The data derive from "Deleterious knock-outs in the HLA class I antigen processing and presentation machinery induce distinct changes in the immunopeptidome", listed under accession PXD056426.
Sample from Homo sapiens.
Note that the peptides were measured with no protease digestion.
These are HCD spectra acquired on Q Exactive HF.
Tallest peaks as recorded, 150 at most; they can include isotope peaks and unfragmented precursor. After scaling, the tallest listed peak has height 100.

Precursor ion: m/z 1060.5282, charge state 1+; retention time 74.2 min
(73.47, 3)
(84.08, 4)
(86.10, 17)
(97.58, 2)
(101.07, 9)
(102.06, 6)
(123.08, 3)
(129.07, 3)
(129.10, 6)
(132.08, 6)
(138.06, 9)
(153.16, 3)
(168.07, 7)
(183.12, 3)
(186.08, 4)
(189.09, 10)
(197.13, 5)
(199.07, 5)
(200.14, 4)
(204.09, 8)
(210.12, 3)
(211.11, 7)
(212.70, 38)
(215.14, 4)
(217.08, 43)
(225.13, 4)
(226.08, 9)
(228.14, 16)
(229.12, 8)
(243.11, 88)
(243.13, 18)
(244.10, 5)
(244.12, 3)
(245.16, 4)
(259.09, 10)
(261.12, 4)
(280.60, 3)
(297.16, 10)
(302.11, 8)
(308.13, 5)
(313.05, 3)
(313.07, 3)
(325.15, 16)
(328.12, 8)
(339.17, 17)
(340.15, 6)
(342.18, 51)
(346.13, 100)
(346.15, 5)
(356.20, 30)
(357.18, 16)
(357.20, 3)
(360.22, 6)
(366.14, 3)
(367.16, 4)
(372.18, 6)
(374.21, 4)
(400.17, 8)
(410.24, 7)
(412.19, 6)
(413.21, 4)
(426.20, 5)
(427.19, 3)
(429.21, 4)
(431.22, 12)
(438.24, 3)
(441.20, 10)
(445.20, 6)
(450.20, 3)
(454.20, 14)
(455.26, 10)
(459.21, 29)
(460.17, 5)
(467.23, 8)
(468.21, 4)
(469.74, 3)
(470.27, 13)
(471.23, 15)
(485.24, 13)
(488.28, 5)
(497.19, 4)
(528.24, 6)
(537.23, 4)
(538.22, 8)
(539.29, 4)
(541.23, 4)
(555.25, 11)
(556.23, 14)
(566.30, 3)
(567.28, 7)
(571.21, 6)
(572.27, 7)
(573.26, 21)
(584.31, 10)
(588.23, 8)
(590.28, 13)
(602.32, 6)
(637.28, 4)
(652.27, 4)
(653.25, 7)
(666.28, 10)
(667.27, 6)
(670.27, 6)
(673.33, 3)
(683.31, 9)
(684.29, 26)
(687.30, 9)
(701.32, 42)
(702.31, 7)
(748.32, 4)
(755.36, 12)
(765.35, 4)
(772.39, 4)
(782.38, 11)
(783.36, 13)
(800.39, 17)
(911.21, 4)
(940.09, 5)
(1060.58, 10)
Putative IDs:
* SEEINQVEL - confident
Formula: C44H73N11O19
Theoretical neutral mass: 1059.5084 Da
Backbone bonds with an ion: 6 of 8
Protein: SH3 domain-binding protein 5-like (SH3BP5L, Q7L8J4)
Location: 71-79
Neutral mass: 1059.521 Da
Order taken from the database: S1-E2, E8-L9
Fragment ions:
- immonium L/I, 86.10
- immonium Q, 101.07
- immonium E, 102.06
- a(2), 189.09
- b(2), 217.08
- y(2)-H2O, 243.13
- int. EIN-H2O, 339.17
- int. NQV, 342.18
- b(3), 346.13
- int. INQ, 356.20
- int. EIN, 357.18
- int. INQ+i, 357.20
- y(3), 360.22
- int. EEI, 372.18
- a(4), 431.22
- b(4)-H2O, 441.20
- int. INQV, 455.26
- b(4), 459.21
- y(4)-H2O, 470.27
- int. NQVE, 471.23
- int. EINQ, 485.24
- y(4), 488.28
- b(5)-H2O, 555.25
- b(5)-NH3, 556.23
- b(5), 573.26
- y(5)-H2O, 584.31
- y(5), 602.32
- a(6), 673.33
- b(6)-H2O, 683.31
- b(6)-NH3, 684.29
- b(6), 701.32
- b(6)+i, 702.31
- a(7), 772.39
- b(7)-H2O, 782.38
- b(7)-NH3, 783.36
- b(7), 800.39